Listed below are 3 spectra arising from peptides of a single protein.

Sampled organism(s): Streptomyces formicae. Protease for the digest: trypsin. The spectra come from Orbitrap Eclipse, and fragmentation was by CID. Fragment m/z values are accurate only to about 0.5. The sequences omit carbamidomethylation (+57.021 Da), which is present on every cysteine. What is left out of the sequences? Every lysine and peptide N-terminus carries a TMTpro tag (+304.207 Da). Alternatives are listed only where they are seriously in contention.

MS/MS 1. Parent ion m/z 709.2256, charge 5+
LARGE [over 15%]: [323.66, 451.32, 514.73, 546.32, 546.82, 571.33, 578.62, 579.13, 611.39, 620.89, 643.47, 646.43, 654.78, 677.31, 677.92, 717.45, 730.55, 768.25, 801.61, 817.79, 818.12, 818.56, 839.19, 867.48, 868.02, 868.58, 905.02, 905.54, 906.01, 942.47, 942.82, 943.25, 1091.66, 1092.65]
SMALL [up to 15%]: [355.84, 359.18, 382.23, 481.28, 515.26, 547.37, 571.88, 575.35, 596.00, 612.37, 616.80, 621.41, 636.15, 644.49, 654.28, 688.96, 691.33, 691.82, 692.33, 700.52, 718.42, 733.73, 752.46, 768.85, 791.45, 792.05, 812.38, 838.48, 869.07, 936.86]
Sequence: AQAAAPDVLVLDLNLPLKPGVQVCK
Chance of being right: 99%
Ion assignments: 355.84 (y3^2+) | 451.32 (y1) | 546.32 (y7^2+) | 575.35 (b3) | 611.39 (y2) | 612.37 (y2 13C) | 646.43 (b4) | 700.52 (b5-NH3) | 717.45 (b5) | 718.42 (b5 13C) | 768.25 (y15^3+) | 791.45 (b13^2+) | 838.48 (y4) | 867.48 (y10^2+) | 905.02 (b15^2+) | 942.82 (y20^3+) | 1091.66 (y7) | 1092.65 (y7 13C)

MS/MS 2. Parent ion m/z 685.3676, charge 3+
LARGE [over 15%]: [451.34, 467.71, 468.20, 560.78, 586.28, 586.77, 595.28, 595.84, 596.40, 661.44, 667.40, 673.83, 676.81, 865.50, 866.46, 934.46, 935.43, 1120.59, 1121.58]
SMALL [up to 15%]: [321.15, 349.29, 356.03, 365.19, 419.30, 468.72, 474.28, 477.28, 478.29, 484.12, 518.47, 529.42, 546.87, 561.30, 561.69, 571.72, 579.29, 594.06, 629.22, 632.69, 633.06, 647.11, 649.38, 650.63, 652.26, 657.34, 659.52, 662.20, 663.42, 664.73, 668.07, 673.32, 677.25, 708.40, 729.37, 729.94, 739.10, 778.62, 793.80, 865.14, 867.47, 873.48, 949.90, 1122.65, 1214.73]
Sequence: LASDSSPGTPEEQK
Chance of being right: 99%
Ion assignments: 419.30 (y4^2+) | 451.34 (y1) | 467.71 (y5^2+) | 546.87 (y7^2+) | 560.78 (b9^2+) | 579.29 (y2) | 586.28 (y8-H2O^2+) | 595.28 (y8^2+) | 673.32 (b4-H2O or y10-H2O^2+) | 673.83 (b11^2+) | 708.40 (y3) | 778.62 (b5) | 865.50 (b6) | 866.46 (b6 13C) | 934.46 (y5) | 935.43 (y5 13C) | 1120.59 (b9)

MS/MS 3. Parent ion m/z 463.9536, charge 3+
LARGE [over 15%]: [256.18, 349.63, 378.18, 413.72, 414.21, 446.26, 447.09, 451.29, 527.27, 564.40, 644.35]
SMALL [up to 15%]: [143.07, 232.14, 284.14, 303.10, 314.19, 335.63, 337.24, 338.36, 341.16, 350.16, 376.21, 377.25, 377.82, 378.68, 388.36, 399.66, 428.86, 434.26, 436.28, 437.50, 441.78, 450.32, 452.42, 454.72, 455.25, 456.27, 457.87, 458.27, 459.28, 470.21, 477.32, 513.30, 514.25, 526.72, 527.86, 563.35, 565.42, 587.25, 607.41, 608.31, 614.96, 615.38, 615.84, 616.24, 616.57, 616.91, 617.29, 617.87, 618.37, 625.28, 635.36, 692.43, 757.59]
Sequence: AHGGAGAIK
Chance of being right: 99%
Ion assignments: 314.19 (b4^2+) | 349.63 (b5^2+) | 376.21 (b1) | 378.18 (b6^2+) | 413.72 (b7^2+) | 451.29 (y1) | 452.42 (y1 13C) | 470.21 (b8^2+) | 513.30 (b2) | 514.25 (b2 13C) | 564.40 (y2) | 565.42 (y2 13C) | 635.36 (y3) | 692.43 (y4)

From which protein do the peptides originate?
Putative two-component system response regulator (KY5_2103c, A0A291Q5W1).

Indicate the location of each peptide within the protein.
AHGGAGAIK (33-41), AQAAAPDVLVLDLNLPLKPGVQVCK (80-104), LASDSSPGTPEEQK (177-190).

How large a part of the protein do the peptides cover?
Of the 256 residues in the protein, the peptides cover 48, or 19%.